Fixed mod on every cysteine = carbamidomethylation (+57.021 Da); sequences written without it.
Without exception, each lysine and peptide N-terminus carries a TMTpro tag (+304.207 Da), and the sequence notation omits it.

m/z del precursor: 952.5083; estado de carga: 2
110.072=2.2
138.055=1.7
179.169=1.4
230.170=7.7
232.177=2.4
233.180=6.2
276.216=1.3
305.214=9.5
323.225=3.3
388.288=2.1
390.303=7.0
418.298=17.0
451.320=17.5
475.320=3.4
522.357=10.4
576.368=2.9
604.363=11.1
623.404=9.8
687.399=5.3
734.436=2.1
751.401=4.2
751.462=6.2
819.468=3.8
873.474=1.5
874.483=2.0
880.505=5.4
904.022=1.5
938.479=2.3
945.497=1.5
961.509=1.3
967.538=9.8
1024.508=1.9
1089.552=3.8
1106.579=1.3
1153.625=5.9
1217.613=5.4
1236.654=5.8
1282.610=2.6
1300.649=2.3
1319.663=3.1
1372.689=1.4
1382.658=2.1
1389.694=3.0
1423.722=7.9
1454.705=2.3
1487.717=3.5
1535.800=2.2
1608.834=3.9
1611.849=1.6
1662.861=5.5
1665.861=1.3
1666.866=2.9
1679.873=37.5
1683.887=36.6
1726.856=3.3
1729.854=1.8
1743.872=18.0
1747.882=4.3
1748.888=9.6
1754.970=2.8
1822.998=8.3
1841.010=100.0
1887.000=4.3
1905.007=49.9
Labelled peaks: 451.32 (y1); 522.36 (y2); 623.40 (y3); 751.46 (y4); 880.51 (y5); 967.54 (y6); 1153.63 (y7); 1300.65 (y8); 418.30 (b1); 475.32 (b2); 604.36 (b3); 751.40 (b4); 1024.51 (b6); 1382.66 (b9); 734.44 (y4-NH3); 1236.65 (y8-CH4SO); 687.40 (b4-CH4SO); 873.47 (b5-CH4SO); 1089.55 (b7-CH4SO); 1217.61 (b8-CH4SO); 1389.69 (b10-CH4SO); 390.30 (a1); 576.37 (a3); 305.21 (intact tag)
Sequence: LGEM(+15.99)WSEQTAK
Reliability: 99%
Modified residues: oxidation on M4 | Theoretical neutral mass: 1903.0006 Da | Precursor mass error: +0.7 ppm | Explained intensity: 30% | Cleavages seen: 10 of 10 | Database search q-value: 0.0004 | Taxon: Python bivittatus | Order not shown by the fragments: none

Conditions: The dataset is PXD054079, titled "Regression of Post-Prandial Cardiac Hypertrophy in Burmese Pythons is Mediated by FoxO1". Taxon: Python bivittatus. Sample conditions: material: heart ventricle tissue; mixed: pooled feeding timepoints (TMT multiplex). The proteins underwent trypsin digestion. Acquisition instrument: Q Exactive HF-X. The peak lists were processed by MaxQuant, which moves fragments of known charge to their 1+ m/z.